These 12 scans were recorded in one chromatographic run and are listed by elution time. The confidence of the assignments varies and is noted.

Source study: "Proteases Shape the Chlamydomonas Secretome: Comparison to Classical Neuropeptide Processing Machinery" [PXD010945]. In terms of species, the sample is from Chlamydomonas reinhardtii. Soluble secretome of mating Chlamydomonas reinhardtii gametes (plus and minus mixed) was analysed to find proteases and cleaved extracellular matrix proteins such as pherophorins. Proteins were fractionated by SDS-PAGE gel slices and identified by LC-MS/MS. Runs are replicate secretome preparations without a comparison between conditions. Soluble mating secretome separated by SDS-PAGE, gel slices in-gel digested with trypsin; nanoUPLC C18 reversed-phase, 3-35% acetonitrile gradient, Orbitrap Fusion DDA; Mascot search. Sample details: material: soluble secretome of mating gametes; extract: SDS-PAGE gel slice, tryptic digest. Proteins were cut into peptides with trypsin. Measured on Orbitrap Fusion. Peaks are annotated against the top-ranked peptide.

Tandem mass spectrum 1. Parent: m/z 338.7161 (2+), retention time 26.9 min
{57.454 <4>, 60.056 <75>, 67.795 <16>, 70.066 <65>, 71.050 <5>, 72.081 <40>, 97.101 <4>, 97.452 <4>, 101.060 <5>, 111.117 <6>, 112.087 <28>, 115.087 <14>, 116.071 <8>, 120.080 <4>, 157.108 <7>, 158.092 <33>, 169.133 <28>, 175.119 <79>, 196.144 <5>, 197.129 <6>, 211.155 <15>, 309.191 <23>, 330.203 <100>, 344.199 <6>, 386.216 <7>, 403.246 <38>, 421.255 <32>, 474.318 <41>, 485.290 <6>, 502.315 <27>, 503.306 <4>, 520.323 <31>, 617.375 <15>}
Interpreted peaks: nothing assigned
Possible sequences: not identified

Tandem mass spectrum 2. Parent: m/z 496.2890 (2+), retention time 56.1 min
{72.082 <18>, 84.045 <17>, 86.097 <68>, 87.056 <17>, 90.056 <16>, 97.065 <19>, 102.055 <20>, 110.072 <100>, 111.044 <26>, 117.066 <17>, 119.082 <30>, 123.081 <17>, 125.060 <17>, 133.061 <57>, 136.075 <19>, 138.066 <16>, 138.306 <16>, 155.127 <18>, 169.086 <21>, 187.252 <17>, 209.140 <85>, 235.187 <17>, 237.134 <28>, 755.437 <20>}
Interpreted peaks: nothing assigned
Possible sequences: unassigned

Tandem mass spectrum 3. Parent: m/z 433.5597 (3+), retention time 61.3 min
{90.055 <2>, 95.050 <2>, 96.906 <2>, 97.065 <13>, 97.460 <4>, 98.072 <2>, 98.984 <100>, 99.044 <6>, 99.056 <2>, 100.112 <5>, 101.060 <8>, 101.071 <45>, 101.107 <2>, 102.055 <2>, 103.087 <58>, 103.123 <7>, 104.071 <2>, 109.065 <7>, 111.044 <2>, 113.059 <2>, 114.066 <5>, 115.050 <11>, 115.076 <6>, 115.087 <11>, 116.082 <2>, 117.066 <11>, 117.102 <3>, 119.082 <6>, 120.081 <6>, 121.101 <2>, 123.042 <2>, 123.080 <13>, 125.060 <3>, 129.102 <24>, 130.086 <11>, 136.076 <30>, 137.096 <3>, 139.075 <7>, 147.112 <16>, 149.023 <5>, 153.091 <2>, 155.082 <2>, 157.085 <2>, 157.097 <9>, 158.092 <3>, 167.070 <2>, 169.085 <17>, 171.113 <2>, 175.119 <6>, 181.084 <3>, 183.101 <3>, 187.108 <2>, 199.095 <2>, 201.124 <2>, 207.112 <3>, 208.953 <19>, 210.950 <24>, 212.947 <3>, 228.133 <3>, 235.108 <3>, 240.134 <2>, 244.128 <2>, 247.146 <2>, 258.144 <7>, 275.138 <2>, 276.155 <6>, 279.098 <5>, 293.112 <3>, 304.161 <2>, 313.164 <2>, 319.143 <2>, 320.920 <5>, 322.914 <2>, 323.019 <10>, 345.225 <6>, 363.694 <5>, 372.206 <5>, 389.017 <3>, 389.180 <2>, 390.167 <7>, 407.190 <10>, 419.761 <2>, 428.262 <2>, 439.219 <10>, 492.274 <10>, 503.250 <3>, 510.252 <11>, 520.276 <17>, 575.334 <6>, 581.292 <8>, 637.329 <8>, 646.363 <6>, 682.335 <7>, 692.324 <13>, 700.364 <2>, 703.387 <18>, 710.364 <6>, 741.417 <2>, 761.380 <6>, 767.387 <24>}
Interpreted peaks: 147.112 y1+ +K, 276.155 y2+ +E, 439.219 y3+ +Y, 510.252 y4+ +A, 581.292 y5+ +A, 682.335 y6+ +T, 407.190 b3+ +KYD, 520.276 b4+ +I, 129.102 y1-H2O+, 130.086 y1-NH3+, 258.144 y2-H2O+, 761.380 y7-H2O+, 275.138 b2-NH3+, 389.180 b3-H2O+, 390.167 b3-NH3+, 503.250 b4-NH3+, 700.364 b6-H2O+, 101.107 a1+, 102.055 immonium E, 136.076 immonium Y
Possible sequences:
  KYDIPTAAYEK (99%)

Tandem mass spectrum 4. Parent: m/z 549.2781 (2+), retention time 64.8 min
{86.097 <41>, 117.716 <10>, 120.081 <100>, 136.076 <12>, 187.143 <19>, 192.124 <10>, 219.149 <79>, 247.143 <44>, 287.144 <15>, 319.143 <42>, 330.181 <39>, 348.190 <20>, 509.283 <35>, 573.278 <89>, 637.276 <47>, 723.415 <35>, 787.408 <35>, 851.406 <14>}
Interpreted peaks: 637.276 y5+, 319.143 y5++, 851.406 y7+ +TL, 247.143 b2+ +FV, 348.190 b3+ +T, 573.278 y5-CH4SO+, 287.144 y5-CH4SO++, 787.408 y7-CH4SO+, 330.181 b3-H2O+, 219.149 a2+, 86.097 immonium L/I, 120.081 immonium F
Possible sequences:
  FVTLPAM[Oxidation]M[Oxidation]R (90%)

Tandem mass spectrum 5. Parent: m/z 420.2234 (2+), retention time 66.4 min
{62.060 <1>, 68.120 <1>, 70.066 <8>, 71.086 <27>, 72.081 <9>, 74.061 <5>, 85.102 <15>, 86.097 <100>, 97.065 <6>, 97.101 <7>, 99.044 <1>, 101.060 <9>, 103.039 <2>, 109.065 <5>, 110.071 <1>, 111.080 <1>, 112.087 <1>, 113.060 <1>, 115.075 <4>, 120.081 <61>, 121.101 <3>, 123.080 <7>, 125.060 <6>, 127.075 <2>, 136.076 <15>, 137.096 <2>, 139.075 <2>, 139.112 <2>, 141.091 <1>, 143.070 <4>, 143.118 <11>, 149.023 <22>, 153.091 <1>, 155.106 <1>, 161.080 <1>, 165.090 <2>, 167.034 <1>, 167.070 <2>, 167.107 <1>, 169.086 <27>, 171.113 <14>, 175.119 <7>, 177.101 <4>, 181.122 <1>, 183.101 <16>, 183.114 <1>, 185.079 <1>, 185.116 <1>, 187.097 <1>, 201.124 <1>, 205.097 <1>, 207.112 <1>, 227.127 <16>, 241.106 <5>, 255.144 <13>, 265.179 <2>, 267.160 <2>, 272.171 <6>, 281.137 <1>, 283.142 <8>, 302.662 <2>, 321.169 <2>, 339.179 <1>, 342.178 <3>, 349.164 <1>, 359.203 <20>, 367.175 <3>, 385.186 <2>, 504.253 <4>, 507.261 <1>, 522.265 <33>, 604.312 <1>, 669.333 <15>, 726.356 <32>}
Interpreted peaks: 175.119 y1+ +R, 272.171 y2+ +P, 359.203 y3+ +S, 522.265 y4+ +Y, 669.333 y5+ +F, 726.356 y6+ +G, 171.113 b2+ +LG, 255.144 y2-NH3+, 342.178 y3-NH3+, 504.253 y4-H2O+, 143.118 a2+, 177.101 int. GF-CO, 205.097 int. GF, 70.066 immonium P, 86.097 immonium L/I, 112.087 immonium R-NH3, 120.081 immonium F, 136.076 immonium Y
Possible sequences:
  LGFYSPR (99%)

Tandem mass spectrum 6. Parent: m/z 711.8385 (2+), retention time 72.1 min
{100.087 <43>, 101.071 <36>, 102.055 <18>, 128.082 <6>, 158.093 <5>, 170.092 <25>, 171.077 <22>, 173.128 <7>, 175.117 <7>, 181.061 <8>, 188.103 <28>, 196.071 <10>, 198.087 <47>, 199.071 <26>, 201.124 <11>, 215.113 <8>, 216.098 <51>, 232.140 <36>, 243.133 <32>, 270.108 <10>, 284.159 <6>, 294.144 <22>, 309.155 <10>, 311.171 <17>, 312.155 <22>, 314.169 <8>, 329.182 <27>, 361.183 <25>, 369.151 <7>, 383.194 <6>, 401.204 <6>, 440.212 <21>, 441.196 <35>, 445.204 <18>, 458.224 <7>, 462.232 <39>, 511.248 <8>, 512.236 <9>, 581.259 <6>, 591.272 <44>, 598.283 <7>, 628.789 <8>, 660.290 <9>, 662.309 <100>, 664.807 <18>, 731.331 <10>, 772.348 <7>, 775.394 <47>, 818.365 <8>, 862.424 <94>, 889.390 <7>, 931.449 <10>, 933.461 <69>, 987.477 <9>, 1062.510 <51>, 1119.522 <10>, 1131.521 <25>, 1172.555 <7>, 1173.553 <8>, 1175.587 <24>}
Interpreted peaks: nothing assigned
Possible sequences: no peptide assigned

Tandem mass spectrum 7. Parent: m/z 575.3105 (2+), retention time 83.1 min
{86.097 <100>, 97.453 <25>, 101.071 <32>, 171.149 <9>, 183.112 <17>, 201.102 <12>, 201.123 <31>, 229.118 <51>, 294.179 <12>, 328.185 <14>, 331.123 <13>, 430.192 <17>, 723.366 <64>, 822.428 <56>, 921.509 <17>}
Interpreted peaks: 294.179 y2+ +FK, 723.366 y6+, 822.428 y7+ +V, 921.509 y8+ +V, 229.118 b2+ +LD, 328.185 b3+ +V, 201.123 a2+, 331.123 int. SNE, 430.192 int. VSNE, 86.097 immonium L/I
Possible sequences:
  LDVVSNEVFK (90%)

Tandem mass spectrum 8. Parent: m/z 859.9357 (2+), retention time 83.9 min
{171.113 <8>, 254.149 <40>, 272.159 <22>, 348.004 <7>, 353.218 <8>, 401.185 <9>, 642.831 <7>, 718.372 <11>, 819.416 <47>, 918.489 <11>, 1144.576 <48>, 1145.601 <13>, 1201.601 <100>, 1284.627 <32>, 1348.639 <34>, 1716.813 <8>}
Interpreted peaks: 718.372 y6+, 819.416 y7+ +T, 918.489 y8+ +V, 1144.576 y10+ +PE, 1201.601 y11+ +G, 1348.639 y12+ +M[Oxidation], 171.113 b2+ +VA, 272.159 b3+ +T, 254.149 b3-H2O+, 353.218 b4-H2O+, 401.185 int. VM[Oxidation]GP
Possible sequences:
  VATVM[Oxidation]GPEVTAEELTR (99%)

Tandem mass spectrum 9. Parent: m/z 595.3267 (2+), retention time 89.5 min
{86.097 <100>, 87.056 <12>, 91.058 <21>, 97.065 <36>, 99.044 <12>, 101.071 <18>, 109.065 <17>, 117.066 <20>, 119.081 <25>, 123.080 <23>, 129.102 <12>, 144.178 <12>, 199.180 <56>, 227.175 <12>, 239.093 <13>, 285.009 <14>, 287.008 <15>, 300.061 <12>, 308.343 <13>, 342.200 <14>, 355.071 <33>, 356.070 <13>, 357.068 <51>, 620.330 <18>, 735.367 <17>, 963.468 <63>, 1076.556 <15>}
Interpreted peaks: nothing assigned
Possible sequences: no confident match

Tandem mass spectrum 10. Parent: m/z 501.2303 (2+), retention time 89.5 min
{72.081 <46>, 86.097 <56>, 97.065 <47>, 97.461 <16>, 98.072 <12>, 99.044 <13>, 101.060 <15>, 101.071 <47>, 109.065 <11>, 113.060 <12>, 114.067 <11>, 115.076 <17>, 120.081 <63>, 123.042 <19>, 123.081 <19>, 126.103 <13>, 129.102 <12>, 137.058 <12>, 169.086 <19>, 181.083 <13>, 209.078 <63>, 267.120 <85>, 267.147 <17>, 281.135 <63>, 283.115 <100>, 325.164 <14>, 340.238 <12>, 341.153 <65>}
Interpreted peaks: 120.081 immonium F
Possible sequences:
  KFM[Oxidation]ADMSR (25%)
  KFMADM[Oxidation]SR (20%)
The fragments leave the site open.

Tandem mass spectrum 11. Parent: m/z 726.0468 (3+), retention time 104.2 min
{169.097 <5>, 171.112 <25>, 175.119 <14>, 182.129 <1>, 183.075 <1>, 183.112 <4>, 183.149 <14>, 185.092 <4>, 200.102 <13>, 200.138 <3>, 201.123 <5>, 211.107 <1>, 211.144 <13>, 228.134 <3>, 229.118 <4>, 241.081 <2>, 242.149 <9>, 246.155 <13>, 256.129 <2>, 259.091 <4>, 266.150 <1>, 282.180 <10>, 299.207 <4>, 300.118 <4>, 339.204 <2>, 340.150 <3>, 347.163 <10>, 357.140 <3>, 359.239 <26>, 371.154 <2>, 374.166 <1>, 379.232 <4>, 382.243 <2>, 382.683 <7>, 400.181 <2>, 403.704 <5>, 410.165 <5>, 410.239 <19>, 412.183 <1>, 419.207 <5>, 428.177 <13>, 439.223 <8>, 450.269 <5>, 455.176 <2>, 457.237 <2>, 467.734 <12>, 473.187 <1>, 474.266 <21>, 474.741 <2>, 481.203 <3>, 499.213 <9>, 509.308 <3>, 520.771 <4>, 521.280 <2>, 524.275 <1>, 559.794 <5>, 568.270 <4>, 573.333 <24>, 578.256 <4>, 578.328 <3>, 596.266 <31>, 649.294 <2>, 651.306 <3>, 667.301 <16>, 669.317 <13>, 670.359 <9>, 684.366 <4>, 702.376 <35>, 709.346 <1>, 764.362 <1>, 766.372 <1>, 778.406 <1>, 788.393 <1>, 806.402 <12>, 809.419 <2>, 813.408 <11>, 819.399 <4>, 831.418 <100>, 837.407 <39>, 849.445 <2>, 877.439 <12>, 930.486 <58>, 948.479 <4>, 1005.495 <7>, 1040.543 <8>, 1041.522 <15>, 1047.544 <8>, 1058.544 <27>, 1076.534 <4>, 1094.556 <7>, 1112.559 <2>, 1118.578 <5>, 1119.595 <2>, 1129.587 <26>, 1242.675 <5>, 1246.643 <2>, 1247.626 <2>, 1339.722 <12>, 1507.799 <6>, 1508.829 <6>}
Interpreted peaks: nothing assigned
Possible sequences: unassigned

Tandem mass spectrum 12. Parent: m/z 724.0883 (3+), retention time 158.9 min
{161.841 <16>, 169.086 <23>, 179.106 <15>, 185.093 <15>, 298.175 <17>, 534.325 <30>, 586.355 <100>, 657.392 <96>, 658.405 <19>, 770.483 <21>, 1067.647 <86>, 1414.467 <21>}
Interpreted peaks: 586.355 y6+, 657.392 y7+ +A, 770.483 y8+ +L, 1067.647 y11+ +PSL, 534.325 y11++, 185.093 int. PS, 298.175 int. SLP
Possible sequences:
  GAFTLVLSGGSLPSLLAPLAASK (60%)